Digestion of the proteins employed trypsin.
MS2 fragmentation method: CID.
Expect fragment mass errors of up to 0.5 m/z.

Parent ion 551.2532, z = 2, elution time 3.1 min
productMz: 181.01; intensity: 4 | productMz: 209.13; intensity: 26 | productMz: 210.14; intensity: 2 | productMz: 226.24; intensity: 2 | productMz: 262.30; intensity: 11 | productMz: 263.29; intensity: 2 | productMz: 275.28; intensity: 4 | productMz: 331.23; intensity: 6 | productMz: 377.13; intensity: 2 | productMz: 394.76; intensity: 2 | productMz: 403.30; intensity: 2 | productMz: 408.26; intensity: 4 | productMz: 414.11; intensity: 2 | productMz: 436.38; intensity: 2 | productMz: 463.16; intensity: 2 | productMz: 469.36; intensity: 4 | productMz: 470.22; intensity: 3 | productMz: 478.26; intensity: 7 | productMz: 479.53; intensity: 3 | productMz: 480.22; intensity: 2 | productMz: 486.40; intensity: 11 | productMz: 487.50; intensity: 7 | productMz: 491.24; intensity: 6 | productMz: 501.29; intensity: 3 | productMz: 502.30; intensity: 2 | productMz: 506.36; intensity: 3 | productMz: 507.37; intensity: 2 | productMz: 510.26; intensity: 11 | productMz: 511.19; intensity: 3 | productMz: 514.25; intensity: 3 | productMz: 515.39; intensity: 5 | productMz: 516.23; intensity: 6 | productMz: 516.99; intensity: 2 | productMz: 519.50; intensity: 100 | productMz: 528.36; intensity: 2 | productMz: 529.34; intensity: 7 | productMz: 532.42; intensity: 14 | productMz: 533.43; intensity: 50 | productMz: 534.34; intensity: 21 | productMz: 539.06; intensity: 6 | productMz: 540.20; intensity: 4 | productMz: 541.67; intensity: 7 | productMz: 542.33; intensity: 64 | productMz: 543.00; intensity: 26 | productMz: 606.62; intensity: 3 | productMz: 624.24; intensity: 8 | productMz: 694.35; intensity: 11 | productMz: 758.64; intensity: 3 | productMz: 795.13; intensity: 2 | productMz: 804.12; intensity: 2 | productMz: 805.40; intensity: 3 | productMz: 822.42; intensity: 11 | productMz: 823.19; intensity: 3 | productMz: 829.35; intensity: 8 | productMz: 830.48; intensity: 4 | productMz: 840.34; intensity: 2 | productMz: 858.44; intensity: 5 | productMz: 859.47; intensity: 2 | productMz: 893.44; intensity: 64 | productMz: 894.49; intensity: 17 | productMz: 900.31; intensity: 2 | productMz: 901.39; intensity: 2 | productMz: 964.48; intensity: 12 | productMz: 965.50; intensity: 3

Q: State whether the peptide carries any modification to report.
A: Yes. Modification list: oxidation on M7.

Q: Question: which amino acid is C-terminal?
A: Lysine, K.

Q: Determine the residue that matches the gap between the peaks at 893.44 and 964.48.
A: The gap amounts to 71.04; the matching residue is alanine (A) at residue mass 71.04.

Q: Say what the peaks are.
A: b2 209.13 | b3-H2O 262.30 | y3 331.23 | b4 408.26 | p-H2O++ 542.33 | b6 624.24 | y6 694.35 | y7-NH3 805.40 | y7 822.42 | b8-H2O 840.34 | b8 858.44 | b8 13C 859.47 | y8 893.44 | y8 13C 894.49 | y9 964.48 | y9 13C 965.50

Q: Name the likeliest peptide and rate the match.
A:
  HAAQSEM[Oxidation]SPK: 99%